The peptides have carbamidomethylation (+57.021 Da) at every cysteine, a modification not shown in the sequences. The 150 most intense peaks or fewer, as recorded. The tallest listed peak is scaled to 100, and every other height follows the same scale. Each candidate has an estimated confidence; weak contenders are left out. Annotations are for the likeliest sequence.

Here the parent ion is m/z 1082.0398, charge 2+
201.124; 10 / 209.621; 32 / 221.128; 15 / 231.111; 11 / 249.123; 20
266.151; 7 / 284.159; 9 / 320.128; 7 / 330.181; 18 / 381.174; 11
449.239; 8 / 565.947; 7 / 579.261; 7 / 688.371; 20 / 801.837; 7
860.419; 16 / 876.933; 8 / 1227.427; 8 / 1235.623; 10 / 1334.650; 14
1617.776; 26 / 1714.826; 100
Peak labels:
688.371,y6
860.419,y8 +GD
1235.623,y11 +FID
1334.650,y12 +V
1617.776,y15 +PAD
1714.826,y16 +P
249.123,b2 +FT
449.239,b4 +VT
231.111,b2-H2O
330.181,b3-H2O
221.128,a2
201.124,internal TV
266.151,internal PPA
381.174,internal PPAD
ID: FTVTPPADVFIDGDQRLNTG
Match confidence: very likely
PTMs: none; Formula: C96H147N25O32; Calculated monoisotopic mass: 2162.0644 Da; Intensity explained: 77%; Cleavages seen: 7 of 19; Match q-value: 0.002; Protein match: Photosystem II extrinsic protein U (psbU, P74765); Termini: one end was not made by the enzyme; Residues whose order the peaks leave open: F1-T2, V3-T4, P6-D8, F10-D12, G13-D14, Q15-G20

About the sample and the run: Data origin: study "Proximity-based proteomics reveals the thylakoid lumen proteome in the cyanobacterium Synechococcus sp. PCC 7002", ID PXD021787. Organisms in this study: Synechococcus sp. and Picosynechococcus sp. PCC 7002. The sample: strain: PCC 7002; material: cells; medium: A+ medium, 37 °C, continuous light; treatment: biotin-phenol 2.5 mM 30 min then H2O2 10 mM 1 min (APEX2 labelling); extract: streptavidin enrichment of biotinylated proteins, on-bead trypsin digest. Digested with trypsin. For these measurements the instrument was Q Exactive HF-X. Charge deconvolution was applied to those fragments whose charge was readable.